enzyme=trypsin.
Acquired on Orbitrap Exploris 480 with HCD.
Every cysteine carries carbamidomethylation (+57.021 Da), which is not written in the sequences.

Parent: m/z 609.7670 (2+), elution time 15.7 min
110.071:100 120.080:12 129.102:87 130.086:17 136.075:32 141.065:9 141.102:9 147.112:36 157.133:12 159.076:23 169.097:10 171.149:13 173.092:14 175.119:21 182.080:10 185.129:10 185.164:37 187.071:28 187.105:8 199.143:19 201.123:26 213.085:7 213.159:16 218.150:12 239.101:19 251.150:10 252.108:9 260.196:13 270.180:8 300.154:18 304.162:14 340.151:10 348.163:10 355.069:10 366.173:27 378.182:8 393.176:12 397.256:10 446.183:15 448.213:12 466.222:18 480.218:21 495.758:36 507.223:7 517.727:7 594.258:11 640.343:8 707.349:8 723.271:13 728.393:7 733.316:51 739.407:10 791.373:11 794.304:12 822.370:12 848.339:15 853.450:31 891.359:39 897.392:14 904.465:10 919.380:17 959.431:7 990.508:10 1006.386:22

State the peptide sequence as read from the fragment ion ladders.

Since the precursor at m/z 609.7670 has charge 2+, its neutral mass is 1217.519 Da.

y ladder, read from the C-terminal end, beginning with water plus a proton (19.018):
y1 147.112: +128.094 = K
y2 218.150: +71.038 = A
y3 378.182: +160.032 = C(+57.02)
y4 507.223: +129.041 = E
y6 733.316: +226.093 = a gap consistent with E + P
y7 848.339: +115.023 = D
y8 919.380: +71.041 = A
Interval from the last y ion to the full peptide (MH+): 299.15 = a gap consistent with L/I + W

The b series is read from the N-terminus and starts from a proton (1.007):
b(n) 187.071: +186.064 = a gap consistent with W, or A + D, or E + G
b(n) 300.154: +113.083 = L/I

From these steps alone: [gap 186.064]LAD[gap 226.093]ECAK. I and L are not distinguished.

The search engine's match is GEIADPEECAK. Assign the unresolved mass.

- GE: calculated 186.064, observed 186.064
- PE: calculated 226.095, observed 226.093
The whole peptide comes to 1217.523 Da, against 1217.519 measured.

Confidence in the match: very strong
Identified fragments: 129.102 -> y1-18, 130.086 -> y1-17, 147.112 -> y1, 159.076 -> a2, 187.071 -> b2, 201.123 -> y2-17, 218.150 -> y2, 300.154 -> b3, 378.182 -> y3, 507.223 -> y4, 733.316 -> y6, 848.339 -> y7, 919.380 -> y8